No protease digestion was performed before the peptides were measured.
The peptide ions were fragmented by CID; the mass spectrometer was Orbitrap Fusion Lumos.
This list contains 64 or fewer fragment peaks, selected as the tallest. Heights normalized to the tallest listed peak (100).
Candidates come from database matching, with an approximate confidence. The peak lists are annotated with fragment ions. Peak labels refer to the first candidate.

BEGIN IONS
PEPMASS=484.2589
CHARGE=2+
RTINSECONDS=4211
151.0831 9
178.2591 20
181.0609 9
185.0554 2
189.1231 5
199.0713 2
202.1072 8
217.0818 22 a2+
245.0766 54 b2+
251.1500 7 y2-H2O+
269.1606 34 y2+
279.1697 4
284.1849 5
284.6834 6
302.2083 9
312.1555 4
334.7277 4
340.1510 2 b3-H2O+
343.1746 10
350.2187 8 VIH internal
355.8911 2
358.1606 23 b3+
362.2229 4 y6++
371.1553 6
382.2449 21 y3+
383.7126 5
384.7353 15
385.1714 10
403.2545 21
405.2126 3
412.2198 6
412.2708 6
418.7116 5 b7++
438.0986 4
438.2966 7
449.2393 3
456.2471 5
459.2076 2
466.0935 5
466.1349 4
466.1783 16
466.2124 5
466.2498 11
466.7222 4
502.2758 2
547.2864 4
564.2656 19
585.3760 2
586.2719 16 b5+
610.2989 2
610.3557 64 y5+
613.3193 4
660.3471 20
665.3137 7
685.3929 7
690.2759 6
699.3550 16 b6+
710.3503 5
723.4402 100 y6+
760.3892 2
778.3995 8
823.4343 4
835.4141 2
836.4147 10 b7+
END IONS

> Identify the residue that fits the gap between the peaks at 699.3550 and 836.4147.
Difference 137.0597, in line with histidine (H) (residue mass 137.0589).

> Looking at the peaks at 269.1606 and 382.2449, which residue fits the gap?
Gap of 113.0843 observed, consistent with residue mass 113.0841 for leucine or isoleucine (L/I).

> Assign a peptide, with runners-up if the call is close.
DELEVIHL (prob. 0.99)

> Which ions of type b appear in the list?
b2, b3, b5, b6 and b7.

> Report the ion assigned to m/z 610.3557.
The peak at m/z 610.3557 is assigned to y5+, which represents the last 5 residues (EVIHL), charge 1+.

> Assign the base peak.
That peak, m/z 723.4402, is y6+: the last 6 residues (LEVIHL), charge 1+.